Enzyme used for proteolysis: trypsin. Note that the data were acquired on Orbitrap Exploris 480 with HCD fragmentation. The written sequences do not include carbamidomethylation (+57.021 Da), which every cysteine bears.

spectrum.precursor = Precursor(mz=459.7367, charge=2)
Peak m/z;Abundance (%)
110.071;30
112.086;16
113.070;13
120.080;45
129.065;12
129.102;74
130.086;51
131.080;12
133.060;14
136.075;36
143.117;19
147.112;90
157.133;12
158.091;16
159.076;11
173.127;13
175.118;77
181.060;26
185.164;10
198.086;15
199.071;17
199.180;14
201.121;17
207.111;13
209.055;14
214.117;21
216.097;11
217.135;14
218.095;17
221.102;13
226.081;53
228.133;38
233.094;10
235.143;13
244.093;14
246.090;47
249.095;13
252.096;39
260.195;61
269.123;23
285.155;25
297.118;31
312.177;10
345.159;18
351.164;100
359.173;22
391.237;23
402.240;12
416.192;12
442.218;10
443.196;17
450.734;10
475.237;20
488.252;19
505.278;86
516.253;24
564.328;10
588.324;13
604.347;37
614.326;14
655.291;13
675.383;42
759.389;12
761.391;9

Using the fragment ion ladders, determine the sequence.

For precursor m/z 459.7367 and charge 2+: neutral mass 917.459 Da.

With water plus a proton (19.018) as the starting point, the y ladder from the C-terminus reads:
y1 147.112: +128.094 = K
y2 260.195: +113.083 = L/I
y3 391.237: +131.042 = M
y4 505.278: +114.041 = N
y5 604.347: +99.069 = V
y6 675.383: +71.036 = A
Subtracting the last y ion from MH+: 243.08 = a gap consistent with D + Q, or E + N, or G + W

Together the steps give <243.08>AVNMLK, with each open stretch written as its mass. Read L as L or I.

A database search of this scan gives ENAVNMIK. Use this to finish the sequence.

Gap 243.08 -> EN (243.086)
Whole peptide: calculated 917.464 Da, measured 917.459.

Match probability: 99%
What each peak is:
147.112 y1
260.195 y2
391.237 y3
505.278 y4
604.347 y5
675.383 y6
244.093 b2
129.102 y1-H2O
130.086 y1-NH3
488.252 y4-NH3
226.081 b2-H2O
297.118 b3-H2O
216.097 a2
450.734 prec-H2O++
285.155 internal NAV
345.159 internal VNM
359.173 internal NMI
416.192 internal AVNM